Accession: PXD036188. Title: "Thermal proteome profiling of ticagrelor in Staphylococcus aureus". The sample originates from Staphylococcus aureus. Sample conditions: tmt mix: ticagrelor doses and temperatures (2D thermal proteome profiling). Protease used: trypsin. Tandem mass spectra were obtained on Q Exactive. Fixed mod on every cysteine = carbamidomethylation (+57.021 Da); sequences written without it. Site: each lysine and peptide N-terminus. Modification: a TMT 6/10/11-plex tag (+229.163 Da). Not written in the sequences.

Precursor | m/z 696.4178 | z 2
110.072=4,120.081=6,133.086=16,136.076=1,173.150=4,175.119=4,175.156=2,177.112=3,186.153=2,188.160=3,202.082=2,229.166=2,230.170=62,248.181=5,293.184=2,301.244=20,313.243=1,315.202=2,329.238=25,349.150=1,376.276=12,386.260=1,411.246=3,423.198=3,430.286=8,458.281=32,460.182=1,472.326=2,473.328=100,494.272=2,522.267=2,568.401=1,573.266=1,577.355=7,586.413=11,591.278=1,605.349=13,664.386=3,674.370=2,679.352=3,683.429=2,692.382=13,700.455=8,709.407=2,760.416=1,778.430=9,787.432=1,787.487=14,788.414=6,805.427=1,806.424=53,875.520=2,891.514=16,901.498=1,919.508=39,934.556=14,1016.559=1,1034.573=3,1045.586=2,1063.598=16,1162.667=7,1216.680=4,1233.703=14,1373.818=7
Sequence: VEFSNLPK [firm]
Modifications: only the fixed ones
Mass error: -1.1 ppm
Share of listed intensity explained: 81%
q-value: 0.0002
Protein match: Serine-aspartate repeat-containing protein D (sdrD, Q99W47)
Residues: 632-639
Species: Staphylococcus aureus
Neutral mass: 1390.821 Da
Order taken from the database: none
Identified fragments:
376.276  y1
473.328  y2
586.413  y3
700.455  y4
787.487  y5
934.556  y6
1063.598  y7
329.238  b1
458.281  b2
605.349  b3
692.382  b4
806.424  b5
919.508  b6
1016.559  b7
568.401  y3-H2O
683.429  y4-NH3
1045.586  y7-H2O
674.370  b4-H2O
788.414  b5-H2O
901.498  b6-H2O
301.244  a1
430.286  a2
577.355  a3
664.386  a4
778.430  a5
891.514  a6
202.082  internal SN
349.150  internal FSN
120.081  imm F
230.170  cleaved tag